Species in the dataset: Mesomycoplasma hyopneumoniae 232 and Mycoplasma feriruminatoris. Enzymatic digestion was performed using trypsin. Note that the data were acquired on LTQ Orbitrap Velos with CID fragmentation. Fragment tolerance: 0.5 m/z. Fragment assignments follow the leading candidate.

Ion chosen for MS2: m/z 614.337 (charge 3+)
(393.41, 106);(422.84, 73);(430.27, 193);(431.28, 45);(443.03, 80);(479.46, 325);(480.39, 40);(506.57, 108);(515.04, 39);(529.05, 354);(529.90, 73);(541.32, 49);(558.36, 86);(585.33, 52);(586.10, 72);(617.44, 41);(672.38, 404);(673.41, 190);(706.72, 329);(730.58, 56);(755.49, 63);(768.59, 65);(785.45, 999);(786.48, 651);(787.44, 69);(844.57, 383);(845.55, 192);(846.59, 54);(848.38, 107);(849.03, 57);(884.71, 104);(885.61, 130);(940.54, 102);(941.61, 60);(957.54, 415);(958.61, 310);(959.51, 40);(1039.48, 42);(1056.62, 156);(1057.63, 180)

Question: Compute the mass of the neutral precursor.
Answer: First m/z − 1.00728, then × 3: 1839.989 Da.

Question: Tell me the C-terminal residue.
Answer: K, lysine.

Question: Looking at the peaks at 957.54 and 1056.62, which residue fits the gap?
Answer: The two peaks differ by 99.08; this matches valine (V), residue mass 99.07.

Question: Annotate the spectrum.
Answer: 430.27 (y3); 558.36 (y4); 672.38 (y5); 785.45 (y6); 393.41 (y6++); 443.03 (y7++); 617.44 (b5); 844.57 (b7); 422.84 (b7++); 957.54 (b8); 479.46 (b8++); 1056.62 (b9); 529.05 (b9++); 585.33 (b10++); 706.72 (b12++); 848.38 (b14++); 541.32 (y4-NH3); 940.54 (b8-NH3); 431.28 (y3 13C); 673.41 (y5 13C); 786.48 (y6 13C); 845.55 (b7 13C); 941.61 (b8-NH3 13C); 958.61 (b8 13C)

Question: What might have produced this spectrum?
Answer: LPENYLNLVLNQPWK, 0.99

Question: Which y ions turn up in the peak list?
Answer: y3, y4, y5, y6 and y7.

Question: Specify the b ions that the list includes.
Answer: b5, b7, b8, b9, b10, b12 and b14.

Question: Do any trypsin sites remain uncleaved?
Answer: No missed cleavages.